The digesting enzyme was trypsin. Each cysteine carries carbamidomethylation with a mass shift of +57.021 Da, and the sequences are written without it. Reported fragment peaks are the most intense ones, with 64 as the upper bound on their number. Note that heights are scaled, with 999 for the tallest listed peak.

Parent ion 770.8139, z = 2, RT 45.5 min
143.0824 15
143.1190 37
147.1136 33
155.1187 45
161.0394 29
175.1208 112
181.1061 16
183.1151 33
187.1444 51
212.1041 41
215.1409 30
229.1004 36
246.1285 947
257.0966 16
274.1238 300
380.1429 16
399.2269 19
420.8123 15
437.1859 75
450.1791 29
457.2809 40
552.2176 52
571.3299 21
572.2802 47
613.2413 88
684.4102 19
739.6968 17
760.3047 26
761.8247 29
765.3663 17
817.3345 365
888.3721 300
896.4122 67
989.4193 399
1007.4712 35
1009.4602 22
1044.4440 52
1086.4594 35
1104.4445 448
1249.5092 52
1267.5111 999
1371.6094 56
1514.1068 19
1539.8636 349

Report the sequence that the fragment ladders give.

For the precursor at m/z 770.8139 in charge state 2+, the neutral mass is 1539.613 Da.

y ladder as read from the C-terminus, with water plus a proton (19.018) as the base:
y1 175.1208: +156.1030 = R
y3 450.1791: +275.0583 = a gap consistent with C(+57.02) + D
y4 613.2413: +163.0622 = Y
y5 760.3047: +147.0634 = F
y6 817.3345: +57.0298 = G
y7 888.3721: +71.0376 = A
y8 989.4193: +101.0472 = T
y9 1104.4445: +115.0252 = tentatively D
y10 1267.5111: +163.0666 = Y
Subtract the last y ion from the whole peptide (MH+): 273.11 = a gap consistent with C(+57.02) + L/I, or S + W

b ladder (N-terminus first), start = proton (1.007):
b2 274.1238: +273.1165 = a gap consistent with C(+57.02) + L/I, or S + W
b3 437.1859: +163.0621 = Y
b4 552.2176: +115.0317 = tentatively D

Combined: (273.1165 Da)Y(115.0317 Da)TAGFY(275.0583 Da)R. These steps give only the mass of each gap.

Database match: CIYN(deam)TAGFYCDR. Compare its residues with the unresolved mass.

273.1165 = C(cam)I (calculated 273.115)
115.0317 = N(deam) (calculated 115.027)
275.0583 = C(cam)D (calculated 275.058)
Its calculated mass is 1539.612 Da, and the precursor gives 1539.613.

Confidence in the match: high
Annotation:
175.12	y1
246.13	a2
274.12	b2
437.19	b3
450.18	y3
552.22	b4
613.24	y4
760.30	y5
817.33	y6
888.37	y7
989.42	y8
1104.44	y9
1249.51	y10-H2O
1267.51	y10